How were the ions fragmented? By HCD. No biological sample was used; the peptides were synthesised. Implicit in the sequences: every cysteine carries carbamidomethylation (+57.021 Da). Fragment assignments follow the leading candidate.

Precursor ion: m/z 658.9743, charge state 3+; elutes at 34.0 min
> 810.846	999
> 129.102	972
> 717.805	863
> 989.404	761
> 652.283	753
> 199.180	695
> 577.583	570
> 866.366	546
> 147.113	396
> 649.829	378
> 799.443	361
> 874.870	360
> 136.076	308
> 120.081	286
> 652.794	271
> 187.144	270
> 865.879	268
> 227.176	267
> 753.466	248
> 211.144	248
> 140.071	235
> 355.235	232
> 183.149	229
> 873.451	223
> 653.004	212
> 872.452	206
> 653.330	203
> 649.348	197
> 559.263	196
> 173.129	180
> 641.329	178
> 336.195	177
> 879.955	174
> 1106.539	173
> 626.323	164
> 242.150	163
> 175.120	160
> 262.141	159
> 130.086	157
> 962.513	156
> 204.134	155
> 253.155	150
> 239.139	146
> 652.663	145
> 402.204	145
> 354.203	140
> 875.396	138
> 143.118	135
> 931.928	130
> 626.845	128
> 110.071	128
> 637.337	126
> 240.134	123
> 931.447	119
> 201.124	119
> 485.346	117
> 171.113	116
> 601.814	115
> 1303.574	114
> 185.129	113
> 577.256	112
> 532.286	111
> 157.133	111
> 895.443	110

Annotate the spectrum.
y1 at 147.113 | y2 at 262.141 | y5 at 577.256 | y9 at 989.404 | y10++ at 559.263 | y12 at 1303.574 | y12++ at 652.283 | y13++ at 717.805 | y14++ at 810.846 | y15++ at 874.870 | b2 at 227.176 | b3 at 355.235 | y1-H2O at 129.102 | y1-NH3 at 130.086 | y15-H2O++ at 865.879 | y15-NH3++ at 866.366 | b11-H2O++ at 626.323 | a2 at 199.180 | LQ internal at 242.150

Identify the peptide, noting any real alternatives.
LLQWMGEKPGEEGEEDK 99%

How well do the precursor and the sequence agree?
The calculated value is m/z 658.9753, and the resulting error is -1.5 ppm.

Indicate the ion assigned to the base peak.
The peak at m/z 810.846 comes from y14++, that is, the last 14 residues (WMGEKPGEEGEEDK), charge 2+.

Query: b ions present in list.
b2 and b3.